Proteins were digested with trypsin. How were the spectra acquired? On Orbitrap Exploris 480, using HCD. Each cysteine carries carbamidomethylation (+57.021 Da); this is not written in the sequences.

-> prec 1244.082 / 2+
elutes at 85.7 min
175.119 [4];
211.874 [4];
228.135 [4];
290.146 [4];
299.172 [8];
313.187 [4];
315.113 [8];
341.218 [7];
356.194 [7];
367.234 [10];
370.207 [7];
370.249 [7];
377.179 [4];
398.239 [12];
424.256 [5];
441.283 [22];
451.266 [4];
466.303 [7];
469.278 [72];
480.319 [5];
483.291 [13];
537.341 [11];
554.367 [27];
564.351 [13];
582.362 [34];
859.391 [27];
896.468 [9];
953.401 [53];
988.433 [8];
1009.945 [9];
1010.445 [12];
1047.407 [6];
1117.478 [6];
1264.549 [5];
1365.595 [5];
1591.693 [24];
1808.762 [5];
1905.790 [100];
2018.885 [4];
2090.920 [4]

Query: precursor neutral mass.
2486.149 Da, calculated as (m/z − 1.00728) × 2.

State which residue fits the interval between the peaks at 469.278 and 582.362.
Peak-to-peak difference 113.084; matches leucine or isoleucine (L/I), residue mass 113.084.

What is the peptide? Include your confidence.
GALGVAIPGCPETFEEPQEQSN(deam)R
P(correct): 98%
Competing matches: n/a

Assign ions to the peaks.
{"y1": 175.12, "int. GVA": 228.14, "y2": 290.15, "b4": 299.17, "int. PGC": 315.11, "int. ALGV": 341.22, "a5": 370.25, "y3": 377.18, "b5": 398.24, "a6": 441.28, "b6-H2O": 451.27, "b6": 469.28, "a7": 554.37, "b7-H2O": 564.35, "b7": 582.36, "y7": 859.39, "b10": 896.47, "y16(2+)": 953.40, "y8": 988.43, "y17(2+)": 1009.95, "y17(2+)+i": 1010.45, "y9": 1117.48, "y10": 1264.55, "y11": 1365.60, "y13": 1591.69, "y16": 1905.79, "y17": 2018.89}